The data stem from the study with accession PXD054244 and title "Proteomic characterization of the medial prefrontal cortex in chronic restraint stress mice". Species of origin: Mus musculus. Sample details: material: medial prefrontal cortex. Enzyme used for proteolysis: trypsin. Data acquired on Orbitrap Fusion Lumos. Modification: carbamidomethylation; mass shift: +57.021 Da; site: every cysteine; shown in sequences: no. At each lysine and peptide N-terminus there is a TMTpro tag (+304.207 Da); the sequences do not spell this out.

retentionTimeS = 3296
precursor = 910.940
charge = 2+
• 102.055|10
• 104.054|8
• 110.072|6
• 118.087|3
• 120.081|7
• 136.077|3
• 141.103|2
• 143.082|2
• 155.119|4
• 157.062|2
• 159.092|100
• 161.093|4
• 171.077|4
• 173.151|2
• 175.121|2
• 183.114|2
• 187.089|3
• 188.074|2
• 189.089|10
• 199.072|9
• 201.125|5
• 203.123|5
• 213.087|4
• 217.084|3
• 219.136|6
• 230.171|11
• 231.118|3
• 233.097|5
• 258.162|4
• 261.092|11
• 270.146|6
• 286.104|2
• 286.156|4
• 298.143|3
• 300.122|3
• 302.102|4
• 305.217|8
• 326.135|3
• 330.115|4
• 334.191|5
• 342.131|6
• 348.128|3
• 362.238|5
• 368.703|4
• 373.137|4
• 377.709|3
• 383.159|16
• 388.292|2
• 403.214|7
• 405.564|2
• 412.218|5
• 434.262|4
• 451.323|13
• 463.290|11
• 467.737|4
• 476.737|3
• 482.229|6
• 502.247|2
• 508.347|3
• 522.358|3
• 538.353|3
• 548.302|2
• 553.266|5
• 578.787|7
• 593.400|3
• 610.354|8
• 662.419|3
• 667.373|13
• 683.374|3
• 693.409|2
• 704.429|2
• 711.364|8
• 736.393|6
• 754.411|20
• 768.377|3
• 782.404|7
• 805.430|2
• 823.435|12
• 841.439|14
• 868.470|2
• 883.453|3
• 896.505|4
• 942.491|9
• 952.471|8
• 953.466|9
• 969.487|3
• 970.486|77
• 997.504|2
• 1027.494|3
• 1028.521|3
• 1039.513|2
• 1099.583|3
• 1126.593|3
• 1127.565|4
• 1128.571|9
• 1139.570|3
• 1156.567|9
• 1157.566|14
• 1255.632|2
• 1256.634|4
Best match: GTFGSSEWVMESTV (almost certain, 99%)
Chemical formula: C74[13C]7H122N16[15N]2O27S | Share of listed intensity explained: 60% | Bond coverage: 11 of 13 | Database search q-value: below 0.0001 | Protein: Leucine-rich repeat and fibronectin type-III domain-containing protein 2 (Lrfn2, Q80TG9) | Location: 775-788 | Protein's organism: Mus musculus | Observed mass: 1819.865 Da | Residues whose order the peaks leave open: M10-S12
Matched peaks: 118.087 -> y1 | 219.136 -> y2 | 362.238 -> b1 | 463.290 -> b2 | 610.354 -> b3 | 667.373 -> b4 | 754.411 -> b5 | 841.439 -> b6 | 970.486 -> b7 | 1156.567 -> b8 | 1255.632 -> b9 | 201.125 -> y2-H2O | 736.393 -> b5-H2O | 823.435 -> b6-H2O | 952.471 -> b7-H2O | 942.491 -> a7 | 1128.571 -> a8 | 161.093 -> ST-CO internal | 171.077 -> ST-H2O internal | 189.089 -> ST internal | 199.072 -> SE-H2O internal | 203.123 -> VM-CO internal | 217.084 -> SE internal | 231.118 -> VM internal | 233.097 -> ME-CO internal | 258.162 -> WV-CO internal | 261.092 -> ME internal | 286.156 -> WV internal | 102.055 -> Imm-E | 104.054 -> Imm-M | 120.081 -> Imm-F | 159.092 -> Imm-W | 305.217 -> whole tag